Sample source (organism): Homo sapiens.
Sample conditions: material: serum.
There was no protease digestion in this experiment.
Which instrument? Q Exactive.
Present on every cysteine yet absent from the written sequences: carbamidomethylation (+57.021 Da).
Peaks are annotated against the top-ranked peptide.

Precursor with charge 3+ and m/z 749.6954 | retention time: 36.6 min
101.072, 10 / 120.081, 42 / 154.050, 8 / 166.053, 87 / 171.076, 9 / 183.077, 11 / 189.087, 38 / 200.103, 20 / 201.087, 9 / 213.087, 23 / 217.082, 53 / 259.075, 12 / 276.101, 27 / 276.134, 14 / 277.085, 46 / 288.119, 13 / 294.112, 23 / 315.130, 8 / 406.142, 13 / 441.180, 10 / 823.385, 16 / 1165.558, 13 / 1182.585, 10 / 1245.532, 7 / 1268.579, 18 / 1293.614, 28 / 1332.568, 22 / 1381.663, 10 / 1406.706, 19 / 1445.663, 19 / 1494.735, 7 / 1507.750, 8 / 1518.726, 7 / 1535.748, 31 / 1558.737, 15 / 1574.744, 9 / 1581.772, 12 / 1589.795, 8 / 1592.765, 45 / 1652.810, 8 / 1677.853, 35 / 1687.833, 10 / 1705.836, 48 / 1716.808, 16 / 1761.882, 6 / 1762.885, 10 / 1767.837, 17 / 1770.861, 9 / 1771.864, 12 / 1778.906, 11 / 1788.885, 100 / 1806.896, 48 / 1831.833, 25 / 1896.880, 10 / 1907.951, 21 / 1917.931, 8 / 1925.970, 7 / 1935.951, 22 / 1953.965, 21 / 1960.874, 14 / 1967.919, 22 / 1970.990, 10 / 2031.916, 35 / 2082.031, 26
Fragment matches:
ion	m/z
y1	166.053
y2	294.112
y3	441.180
b2	200.103
b3	315.130
b10	1165.558
b11	1293.614
b12	1406.706
b13	1535.748
b14	1592.765
b15	1705.836
b16	1806.896
b17	1953.965
b18	2082.031
y2-H2O	276.101
y2-NH3	277.085
b2-NH3	183.077
b13-NH3	1518.726
b14-H2O	1574.744
b15-H2O	1687.833
b16-H2O	1788.885
b17-H2O	1935.951
a13	1507.750
a15	1677.853
a16	1778.906
a17	1925.970
internal DT-CO	189.087
internal DT	217.082
internal FQ	276.134
immonium Q	101.072
immonium F	120.081
Leading candidate: AQDTQEKLNHQLEGLTFQM(+15.99), 99%
Precursor error: +0.3 ppm; Intensity explained: 66%; Bonds covered: 11 of 18; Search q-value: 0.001; Source protein: Apolipoprotein A-IV (APOA4, P06727); Location: 227-245; Order not fixed by the main ion series: A1-Q2, T4-H10